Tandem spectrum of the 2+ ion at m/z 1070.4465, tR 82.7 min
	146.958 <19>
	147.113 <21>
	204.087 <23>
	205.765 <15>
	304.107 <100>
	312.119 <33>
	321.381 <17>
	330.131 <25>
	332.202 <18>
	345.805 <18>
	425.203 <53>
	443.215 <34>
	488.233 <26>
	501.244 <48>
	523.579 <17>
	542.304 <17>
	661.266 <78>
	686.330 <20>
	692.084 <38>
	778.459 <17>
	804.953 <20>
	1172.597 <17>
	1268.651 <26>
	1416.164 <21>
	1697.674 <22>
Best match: (+42.01)-ADTIFGSGC(+57.02)DQWVC(+57.02)PNDR (confidence 60%)
Precursor neutral mass: 2138.878 Da
Labelled peaks: b3-H2O at 312.119, b3 at 330.131, b4-H2O at 425.203, b4 at 443.215, y4 at 501.244, y14 at 1697.674

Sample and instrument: The origin of the sample is Bos taurus. Recorded for this sample: material: anterior pituitary; time: 21 weeks of age. The protein sample was treated with trypsin for digestion. Mass spectrometer Q Exactive HF, fragmentation HCD.